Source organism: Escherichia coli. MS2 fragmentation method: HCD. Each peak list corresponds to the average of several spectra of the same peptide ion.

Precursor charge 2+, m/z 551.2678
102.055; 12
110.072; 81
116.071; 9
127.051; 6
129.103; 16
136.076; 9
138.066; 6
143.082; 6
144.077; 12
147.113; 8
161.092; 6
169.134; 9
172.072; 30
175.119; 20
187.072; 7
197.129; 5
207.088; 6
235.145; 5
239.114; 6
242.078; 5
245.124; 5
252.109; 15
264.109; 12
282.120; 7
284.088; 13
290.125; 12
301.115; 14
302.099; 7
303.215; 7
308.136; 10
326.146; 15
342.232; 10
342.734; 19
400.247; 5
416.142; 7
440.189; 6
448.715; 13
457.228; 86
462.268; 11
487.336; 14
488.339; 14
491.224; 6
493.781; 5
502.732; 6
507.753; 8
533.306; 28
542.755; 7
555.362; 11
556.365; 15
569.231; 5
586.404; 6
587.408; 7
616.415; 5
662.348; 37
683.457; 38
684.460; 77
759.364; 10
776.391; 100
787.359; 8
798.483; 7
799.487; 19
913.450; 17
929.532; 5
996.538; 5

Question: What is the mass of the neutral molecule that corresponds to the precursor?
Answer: It is 1100.521 Da, since (m/z − 1.00728) × 2 gives that value.

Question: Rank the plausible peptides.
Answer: STHNEASLSR
P(correct): 0.99

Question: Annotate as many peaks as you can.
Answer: 102.06 E immonium, 110.07 H immonium, 161.09 a2, 175.12 y1, 239.11 TH internal, 245.12 y2-NH3, 252.11 HN internal, 308.14 b3-H2O, 326.15 b3, 440.19 b4, 448.72 y8-NH3^2+, 457.23 y8^2+, 462.27 y4, 507.75 y9^2+, 533.31 y5, 542.76 p-NH3^2+, 569.23 b5, 662.35 y6, 759.36 y7-NH3, 776.39 y7, 913.45 y8

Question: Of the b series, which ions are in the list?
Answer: b3, b4 and b5.

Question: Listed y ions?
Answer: y1, y4, y5, y6, y7, y8 and y9.

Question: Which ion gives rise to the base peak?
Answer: The identity of the m/z 776.391 peak is y7: the last 7 residues (NEASLSR), charge 1+.